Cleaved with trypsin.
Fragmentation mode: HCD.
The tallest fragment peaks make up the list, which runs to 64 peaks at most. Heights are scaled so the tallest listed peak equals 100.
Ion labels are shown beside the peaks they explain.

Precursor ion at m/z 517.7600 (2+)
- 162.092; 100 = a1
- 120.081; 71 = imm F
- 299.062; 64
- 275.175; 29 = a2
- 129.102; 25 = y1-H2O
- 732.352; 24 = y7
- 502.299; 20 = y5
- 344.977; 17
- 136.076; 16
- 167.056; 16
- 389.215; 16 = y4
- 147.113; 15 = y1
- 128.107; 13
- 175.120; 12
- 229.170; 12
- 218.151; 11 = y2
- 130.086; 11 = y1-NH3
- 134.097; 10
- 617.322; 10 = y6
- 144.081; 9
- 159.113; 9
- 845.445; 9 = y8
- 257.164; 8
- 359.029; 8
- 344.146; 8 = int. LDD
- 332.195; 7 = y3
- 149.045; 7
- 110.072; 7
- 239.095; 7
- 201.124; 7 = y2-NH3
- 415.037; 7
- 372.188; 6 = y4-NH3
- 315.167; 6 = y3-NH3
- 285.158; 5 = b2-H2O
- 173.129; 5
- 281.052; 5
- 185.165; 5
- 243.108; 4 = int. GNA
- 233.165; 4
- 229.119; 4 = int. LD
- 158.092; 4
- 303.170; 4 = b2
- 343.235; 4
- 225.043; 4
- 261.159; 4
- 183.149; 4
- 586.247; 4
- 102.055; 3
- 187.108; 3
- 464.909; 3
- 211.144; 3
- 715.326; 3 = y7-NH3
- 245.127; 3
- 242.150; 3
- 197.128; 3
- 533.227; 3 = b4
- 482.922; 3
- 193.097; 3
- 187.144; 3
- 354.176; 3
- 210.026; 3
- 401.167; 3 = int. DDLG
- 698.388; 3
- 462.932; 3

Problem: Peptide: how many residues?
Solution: Peptide length = 9 residues.

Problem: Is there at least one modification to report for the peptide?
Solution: Yes, the following: acetylation on the N-terminus.

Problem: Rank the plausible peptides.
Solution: (ac)-FLDDLGNAK (prob. 0.99)

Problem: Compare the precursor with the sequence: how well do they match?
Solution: Theory gives m/z 517.7613; the error is then -2.5 ppm.